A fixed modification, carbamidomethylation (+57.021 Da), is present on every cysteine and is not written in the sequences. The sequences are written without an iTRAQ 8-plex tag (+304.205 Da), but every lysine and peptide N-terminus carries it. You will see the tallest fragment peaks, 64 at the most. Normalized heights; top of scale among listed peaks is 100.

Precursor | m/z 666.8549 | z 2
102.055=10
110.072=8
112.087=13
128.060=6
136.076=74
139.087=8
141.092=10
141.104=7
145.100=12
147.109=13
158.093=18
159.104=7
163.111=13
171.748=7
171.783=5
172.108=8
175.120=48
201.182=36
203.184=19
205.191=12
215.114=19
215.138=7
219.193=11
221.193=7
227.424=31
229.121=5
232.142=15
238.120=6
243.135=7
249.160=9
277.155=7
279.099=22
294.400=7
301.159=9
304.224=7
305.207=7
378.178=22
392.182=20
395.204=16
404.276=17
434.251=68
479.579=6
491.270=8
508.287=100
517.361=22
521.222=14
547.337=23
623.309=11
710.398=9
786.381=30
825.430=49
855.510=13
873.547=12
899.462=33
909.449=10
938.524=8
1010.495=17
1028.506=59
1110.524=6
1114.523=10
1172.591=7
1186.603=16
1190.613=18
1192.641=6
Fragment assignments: 175.120 -> y1 | 232.142 -> y2 | 395.204 -> y3 | 508.287 -> y4 | 623.309 -> y5 | 786.381 -> y6 | 899.462 -> y7 | 434.251 -> b1 | 547.337 -> b2 | 710.398 -> b3 | 825.430 -> b4 | 938.524 -> b5 | 158.093 -> y1-NH3 | 215.114 -> y2-NH3 | 378.178 -> y3-NH3 | 491.270 -> y4-NH3 | 249.160 -> int(IY-CO) | 277.155 -> int(IY) | 279.099 -> int(YD) | 392.182 -> int(IYD) | 102.055 -> immonium E | 112.087 -> immonium R-NH3 | 136.076 -> immonium Y
Matches: {"EIYDLYGR": 0.99}
Modifications: only the fixed ones
Theoretical neutral mass: 1331.7028 Da
Error: -5.7 ppm
Share of listed intensity explained: 55%
Bonds covered: 7 of 7
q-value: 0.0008
From protein: DnaJ heat shock protein family (Hsp40) member B2 (DNAJB2, A0A452EY45)
Residues: 63-70

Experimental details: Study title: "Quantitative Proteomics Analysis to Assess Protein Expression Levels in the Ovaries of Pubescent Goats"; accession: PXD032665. The origin of the sample is Capra hircus. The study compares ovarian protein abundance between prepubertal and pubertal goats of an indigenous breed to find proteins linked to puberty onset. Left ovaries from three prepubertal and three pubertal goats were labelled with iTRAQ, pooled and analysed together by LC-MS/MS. Conditions of this sample: strain: Anhui white goat; material: ovary; itraq mix: prepubertal and pubertal ovaries. Cleavage enzyme: trypsin. MS instrument: Q Exactive HF.